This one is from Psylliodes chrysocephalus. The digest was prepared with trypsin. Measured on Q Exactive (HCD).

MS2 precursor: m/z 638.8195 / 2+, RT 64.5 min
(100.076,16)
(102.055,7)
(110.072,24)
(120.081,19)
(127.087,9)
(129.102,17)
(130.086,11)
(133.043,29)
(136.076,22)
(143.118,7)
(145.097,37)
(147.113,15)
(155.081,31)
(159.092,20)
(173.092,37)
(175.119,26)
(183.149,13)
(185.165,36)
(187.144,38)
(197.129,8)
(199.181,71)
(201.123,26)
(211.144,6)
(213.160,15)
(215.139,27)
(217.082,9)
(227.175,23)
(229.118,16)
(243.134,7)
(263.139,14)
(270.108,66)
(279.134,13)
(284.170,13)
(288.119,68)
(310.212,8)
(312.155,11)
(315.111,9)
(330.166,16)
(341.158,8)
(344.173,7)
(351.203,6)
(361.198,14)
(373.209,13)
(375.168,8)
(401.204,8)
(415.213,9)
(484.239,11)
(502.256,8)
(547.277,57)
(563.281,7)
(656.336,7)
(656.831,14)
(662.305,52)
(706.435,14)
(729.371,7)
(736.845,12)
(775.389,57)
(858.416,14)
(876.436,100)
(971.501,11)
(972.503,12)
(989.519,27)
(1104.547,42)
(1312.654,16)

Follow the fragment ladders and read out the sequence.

Precursor m/z 638.8195 at 2+ works out to 1275.624 Da neutral mass.

y series (read from the C-terminus; start 19.018, water plus a proton):
y1 175.119: +156.101 = R
y2 361.198: +186.079 = W
y3 547.277: +186.079 = W
y4 662.305: +115.028 = D
y5 775.389: +113.084 = L/I
y6 876.436: +101.047 = T
y7 989.519: +113.083 = L/I
y8 1104.547: +115.028 = D
From the last y ion up to MH+: 172.08 = a gap that fits A + T (order open)

b series, N-terminal residue first, counted from a proton (1.007):
b2 173.092: +172.085 = a gap that fits A + T (order open)
b3 288.119: +115.027 = D
b4 401.204: +113.085 = L/I
b5 502.256: +101.052 = T

Result: [gap 172.085]DLTLDWWR, incomplete where a mass is shown. Read L as L or I.

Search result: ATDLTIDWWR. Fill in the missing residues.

172.085 Da is AT, whose residues add up to 172.085.
Its calculated mass is 1275.625 Da, and the precursor gives 1275.624.

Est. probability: 0.99
Annotated peaks: a2 (145.097) | b2-H2O (155.081) | W immonium (159.092) | b2 (173.092) | y1 (175.119) | int LT-CO (187.144) | int LT-H2O (197.129) | int DL-CO (201.123) | int LT (215.139) | int TD (217.082) | int DL (229.118) | b3-H2O (270.108) | b3 (288.119) | int TDL-H2O (312.155) | int TDL (330.166) | y2-NH3 (344.173) | y2 (361.198) | a4 (373.209) | b4 (401.204) | b5-H2O (484.239) | b5 (502.256) | y3 (547.277) | y4 (662.305) | y5 (775.389) | y6 (876.436) | y7-H2O (971.501) | y7-H2O isotope (972.503) | y7 (989.519) | y8 (1104.547)